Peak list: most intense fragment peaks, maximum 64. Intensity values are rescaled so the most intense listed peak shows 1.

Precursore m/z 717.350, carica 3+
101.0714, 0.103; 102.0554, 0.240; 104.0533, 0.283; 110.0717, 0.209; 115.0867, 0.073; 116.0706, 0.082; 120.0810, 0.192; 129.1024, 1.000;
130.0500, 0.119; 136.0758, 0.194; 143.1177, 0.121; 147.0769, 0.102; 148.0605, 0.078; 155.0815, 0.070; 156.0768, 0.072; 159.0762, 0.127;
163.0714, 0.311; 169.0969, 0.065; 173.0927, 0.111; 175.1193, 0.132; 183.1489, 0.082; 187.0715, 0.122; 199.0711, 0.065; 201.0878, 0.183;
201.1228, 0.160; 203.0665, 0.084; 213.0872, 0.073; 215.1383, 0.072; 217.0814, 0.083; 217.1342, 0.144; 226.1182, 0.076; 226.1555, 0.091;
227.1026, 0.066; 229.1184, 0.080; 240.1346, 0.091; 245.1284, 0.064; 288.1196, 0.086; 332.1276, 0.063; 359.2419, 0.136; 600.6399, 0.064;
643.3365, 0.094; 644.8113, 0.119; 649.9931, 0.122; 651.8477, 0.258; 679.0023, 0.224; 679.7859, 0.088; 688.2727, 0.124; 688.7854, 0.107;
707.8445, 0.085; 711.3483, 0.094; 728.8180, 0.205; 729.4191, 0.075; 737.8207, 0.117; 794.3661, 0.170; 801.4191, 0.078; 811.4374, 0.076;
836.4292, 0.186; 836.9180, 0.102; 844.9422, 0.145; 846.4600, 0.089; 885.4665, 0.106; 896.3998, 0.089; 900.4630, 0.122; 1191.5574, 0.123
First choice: DSMQSALDSEVRSRNDALR
Match confidence: 0.90
Other candidates: nothing close
Formula: C84H144N30O34S | Theoretical neutral mass: 2149.0182 Da | Share of listed intensity explained: 28% | Bond coverage: 7 of 18 | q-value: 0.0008
Fragment annotation: imm. Q 101.0714 | imm. E 102.0554 | imm. M 104.0533 | y1 175.1193 | b2 203.0665 | y3 359.2419 | y11-NH3²⁺ 643.3365 | y17³⁺ 649.9931 | y11²⁺ 651.8477 | y18³⁺ 679.0023 | precursor-H2O³⁺ 711.3483 | y14²⁺ 801.4191 | y15-NH3²⁺ 836.4292 | y15²⁺ 844.9422 | b16²⁺ 896.3998 | y16-NH3²⁺ 900.4630

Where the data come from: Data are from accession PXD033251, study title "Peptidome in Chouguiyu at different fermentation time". Sample source (organism): Siniperca chuatsi. The study profiles the peptidome of Chouguiyu, a traditional fermented mandarin fish, after 0, 4 and 8 days of fermentation, with three samples per time point. It aims to identify ACE inhibitory peptides, their precursor proteins, and the microbes whose proteases may form them. Fish homogenised in 0.01 M HCl, ethanol precipitation of protein, desalting, lyophilisation, Oasis HLB and MCX cleanup; Easy-nLC 1200 C18 90 min gradient, Q Exactive HF-X positive mode, m/z 350-1500, data-dependent top-20 MS/MS. Recorded for this sample: material: fermented fish (Chouguiyu); treatment: spontaneous fermentation; time: 8 days fermentation; extract: peptide extract (0.01 M HCl, ethanol deproteinised). Was there a digestion step? No, the peptides were measured without protease treatment. Fragmentation was carried out by HCD.